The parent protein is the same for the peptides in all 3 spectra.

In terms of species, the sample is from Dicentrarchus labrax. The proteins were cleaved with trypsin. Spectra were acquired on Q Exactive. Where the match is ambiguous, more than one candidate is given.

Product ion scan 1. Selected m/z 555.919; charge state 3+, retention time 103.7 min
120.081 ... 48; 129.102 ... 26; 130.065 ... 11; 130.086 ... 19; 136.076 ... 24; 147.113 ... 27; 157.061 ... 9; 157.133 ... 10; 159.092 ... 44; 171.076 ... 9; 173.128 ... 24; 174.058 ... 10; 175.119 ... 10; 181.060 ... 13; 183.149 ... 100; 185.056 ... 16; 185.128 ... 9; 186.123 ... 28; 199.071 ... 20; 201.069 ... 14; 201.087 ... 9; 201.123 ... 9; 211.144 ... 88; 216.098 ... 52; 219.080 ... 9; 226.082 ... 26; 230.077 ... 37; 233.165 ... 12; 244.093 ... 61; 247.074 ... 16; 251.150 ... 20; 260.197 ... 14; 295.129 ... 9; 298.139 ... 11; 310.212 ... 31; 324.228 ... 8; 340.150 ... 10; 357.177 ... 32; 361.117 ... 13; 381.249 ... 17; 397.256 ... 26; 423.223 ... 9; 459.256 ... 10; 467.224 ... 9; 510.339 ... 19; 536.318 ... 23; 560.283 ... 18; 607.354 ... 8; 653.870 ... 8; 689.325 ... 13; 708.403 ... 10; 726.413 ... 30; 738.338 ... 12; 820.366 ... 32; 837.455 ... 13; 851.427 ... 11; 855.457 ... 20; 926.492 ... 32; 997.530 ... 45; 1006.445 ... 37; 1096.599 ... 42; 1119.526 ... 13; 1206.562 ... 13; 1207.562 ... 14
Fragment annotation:
147.113 → y1
423.223 → y3
560.283 → y4
689.325 → y5
820.366 → y6
1006.445 → y7
1119.526 → y8
1206.562 → y9
247.074 → b2
361.117 → b3
129.102 → y1-18
130.086 → y1-17
219.080 → a2
120.081 → imm F
159.092 → imm W
1207.562 → y9+i
Interpretation: MDNVSLWMEHFEK - 99%

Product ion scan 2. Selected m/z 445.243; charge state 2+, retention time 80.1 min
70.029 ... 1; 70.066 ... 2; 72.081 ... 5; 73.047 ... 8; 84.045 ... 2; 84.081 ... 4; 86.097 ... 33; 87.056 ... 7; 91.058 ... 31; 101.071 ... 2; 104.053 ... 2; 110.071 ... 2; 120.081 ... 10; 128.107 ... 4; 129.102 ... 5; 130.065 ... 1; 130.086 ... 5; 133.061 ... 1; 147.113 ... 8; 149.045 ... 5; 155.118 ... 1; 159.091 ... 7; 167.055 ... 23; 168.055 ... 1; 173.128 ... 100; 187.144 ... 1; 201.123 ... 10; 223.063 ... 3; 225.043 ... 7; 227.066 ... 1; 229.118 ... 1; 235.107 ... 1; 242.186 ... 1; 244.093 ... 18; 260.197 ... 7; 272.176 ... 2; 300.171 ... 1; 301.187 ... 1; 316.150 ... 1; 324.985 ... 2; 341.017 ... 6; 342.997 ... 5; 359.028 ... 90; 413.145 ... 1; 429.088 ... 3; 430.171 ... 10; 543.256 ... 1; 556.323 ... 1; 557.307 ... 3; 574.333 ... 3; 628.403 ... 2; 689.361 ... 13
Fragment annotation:
147.113 → y1
260.197 → y2
574.333 → y4
689.361 → y5
201.123 → b2
316.150 → b3
129.102 → y1-18
130.086 → y1-17
242.186 → y2-18
556.323 → y4-18
557.307 → y4-17
173.128 → a2
229.118 → int LD
244.093 → int DQ
272.176 → int WL-28
300.171 → int WL
430.171 → int DQW
543.256 → int LDQW
84.045 → imm Q-17
84.081 → imm K-17
86.097 → imm L/I
101.071 → imm Q
159.091 → imm W
Interpretation: SLDQWLK - 98%

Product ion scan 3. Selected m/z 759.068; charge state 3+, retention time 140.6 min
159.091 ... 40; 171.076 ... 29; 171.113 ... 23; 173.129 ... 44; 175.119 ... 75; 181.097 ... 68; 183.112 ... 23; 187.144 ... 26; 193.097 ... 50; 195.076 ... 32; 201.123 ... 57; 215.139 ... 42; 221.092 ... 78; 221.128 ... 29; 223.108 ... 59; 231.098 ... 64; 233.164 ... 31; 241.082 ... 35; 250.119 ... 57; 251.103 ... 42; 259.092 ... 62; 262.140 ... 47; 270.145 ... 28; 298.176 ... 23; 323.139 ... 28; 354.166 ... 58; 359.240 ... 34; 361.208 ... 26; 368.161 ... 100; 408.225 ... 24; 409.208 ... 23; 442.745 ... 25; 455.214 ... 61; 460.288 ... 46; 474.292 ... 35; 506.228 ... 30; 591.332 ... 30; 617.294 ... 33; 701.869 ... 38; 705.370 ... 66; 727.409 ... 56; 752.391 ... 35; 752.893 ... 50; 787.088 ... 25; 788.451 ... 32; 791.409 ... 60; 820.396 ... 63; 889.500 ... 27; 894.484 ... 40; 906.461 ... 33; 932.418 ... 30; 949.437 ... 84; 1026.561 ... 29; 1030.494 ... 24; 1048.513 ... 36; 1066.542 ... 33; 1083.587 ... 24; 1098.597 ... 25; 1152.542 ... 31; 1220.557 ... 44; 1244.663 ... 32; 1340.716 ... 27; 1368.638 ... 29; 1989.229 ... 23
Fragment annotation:
262.140 → y2
361.208 → y3
474.292 → y4
788.451 → y7
889.500 → y8
1026.561 → y9
1244.663 → y11
701.869 → y13^2
752.391 → y14^2
259.092 → b2
241.082 → b2-18
354.166 → b3-18
455.214 → b4-18
231.098 → a2
752.893 → y14^2+i
Interpretation: EELTSLVTSAFAHTSQVLVDK - 99%

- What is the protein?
  Multifunctional protein CAD (cad, A0A8C4HKD8).